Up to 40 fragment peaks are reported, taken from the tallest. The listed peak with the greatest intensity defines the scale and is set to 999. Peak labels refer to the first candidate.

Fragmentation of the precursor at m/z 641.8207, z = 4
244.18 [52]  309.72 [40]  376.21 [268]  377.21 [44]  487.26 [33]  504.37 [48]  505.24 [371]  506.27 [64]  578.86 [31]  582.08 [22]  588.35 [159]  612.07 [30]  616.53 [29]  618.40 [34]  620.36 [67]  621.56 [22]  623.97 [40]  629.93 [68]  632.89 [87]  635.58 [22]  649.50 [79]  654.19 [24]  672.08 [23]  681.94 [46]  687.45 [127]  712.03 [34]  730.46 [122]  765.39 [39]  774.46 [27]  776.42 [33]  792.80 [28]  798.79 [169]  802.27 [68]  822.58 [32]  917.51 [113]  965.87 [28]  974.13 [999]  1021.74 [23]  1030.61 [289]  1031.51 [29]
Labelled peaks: 376.21 (y1); 505.24 (y2); 618.40 (y3); 309.72 (y3(2+)); 712.03 (y9(2+)); 776.42 (y10(2+)); 588.35 (y12(3+)); 798.79 (y17(3+)); 802.27 (b7); 917.51 (b15(2+)); 974.13 (b16(2+)); 1030.61 (b17(2+)); 687.45 (b17(3+)); 730.46 (b18(3+)); 487.26 (y2-H2O); 377.21 (y1+i); 506.27 (y2+i)
Sequences that fit:
1) VAMSHFEPNEYIHYDLLEK(tmt) (almost certain)
Modifications: a TMT 6/10/11-plex tag on K19 | Elemental formula: C115[13C]4H175N26[15N]O34S | Calculated monoisotopic mass: 2563.2620 Da | Protein: Aconitate hydratase, mitochondrial (ACO2, Q99798) | Protein positions: 32-50 | Protein's organism: Homo sapiens

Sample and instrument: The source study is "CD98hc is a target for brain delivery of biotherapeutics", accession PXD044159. The specimen is from Homo sapiens. Digestion enzyme: trypsin. Acquisition details: instrument Orbitrap Fusion, fragmentation CID. Fragment m/z values are accurate only to about 0.5.